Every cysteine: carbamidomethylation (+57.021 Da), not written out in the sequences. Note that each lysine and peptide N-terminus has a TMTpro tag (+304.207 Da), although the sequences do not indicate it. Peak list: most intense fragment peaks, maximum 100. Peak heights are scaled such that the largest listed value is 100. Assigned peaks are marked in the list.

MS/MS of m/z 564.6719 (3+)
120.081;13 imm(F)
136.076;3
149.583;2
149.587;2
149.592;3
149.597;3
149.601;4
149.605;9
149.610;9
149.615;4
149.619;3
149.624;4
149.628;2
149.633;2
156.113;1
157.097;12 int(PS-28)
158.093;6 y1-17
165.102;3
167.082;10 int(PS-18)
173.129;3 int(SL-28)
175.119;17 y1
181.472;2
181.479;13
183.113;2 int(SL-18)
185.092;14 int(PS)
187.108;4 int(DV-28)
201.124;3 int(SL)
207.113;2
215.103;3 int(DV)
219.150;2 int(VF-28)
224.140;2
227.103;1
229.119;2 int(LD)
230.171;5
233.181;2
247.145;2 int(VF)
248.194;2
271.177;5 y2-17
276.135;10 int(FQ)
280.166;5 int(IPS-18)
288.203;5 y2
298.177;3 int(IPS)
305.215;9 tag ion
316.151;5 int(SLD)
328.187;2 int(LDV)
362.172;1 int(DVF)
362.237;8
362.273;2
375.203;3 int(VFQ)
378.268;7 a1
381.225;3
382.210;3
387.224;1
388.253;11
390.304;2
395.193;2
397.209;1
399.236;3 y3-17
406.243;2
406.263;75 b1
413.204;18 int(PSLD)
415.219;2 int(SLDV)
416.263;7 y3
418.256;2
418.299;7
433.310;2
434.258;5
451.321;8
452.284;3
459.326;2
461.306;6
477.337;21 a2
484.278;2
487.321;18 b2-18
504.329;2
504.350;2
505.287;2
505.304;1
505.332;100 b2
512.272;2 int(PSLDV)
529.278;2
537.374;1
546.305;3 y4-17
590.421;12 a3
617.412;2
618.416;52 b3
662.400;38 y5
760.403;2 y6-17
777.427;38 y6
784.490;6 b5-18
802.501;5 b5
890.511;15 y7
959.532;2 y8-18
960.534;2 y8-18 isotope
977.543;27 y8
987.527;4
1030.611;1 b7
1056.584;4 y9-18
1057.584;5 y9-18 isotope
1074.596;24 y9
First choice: TVIPSLDVFQLR (99%)
Modifications: only the fixed ones
Theoretical neutral mass: 1690.9942 Da
Mass error: -0.2 ppm
Explained intensity: 79%
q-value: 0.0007
Taxon: Mus musculus
Precursor neutral mass: 1690.994 Da
Residues the ladder does not order: V8-F9

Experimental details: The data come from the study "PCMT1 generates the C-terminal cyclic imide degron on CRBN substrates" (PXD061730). The study covers Homo sapiens and Mus musculus. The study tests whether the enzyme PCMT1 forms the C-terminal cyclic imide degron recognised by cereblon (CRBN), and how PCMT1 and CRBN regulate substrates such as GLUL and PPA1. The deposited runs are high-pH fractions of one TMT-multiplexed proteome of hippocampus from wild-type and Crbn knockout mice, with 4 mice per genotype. Recorded for this sample: run type: fraction series; material: hippocampus; tmt channels: wild type and Crbn knockout mice (4 each); fraction: 7. Digest: trypsin. Acquisition details: instrument Orbitrap Eclipse, fragmentation HCD.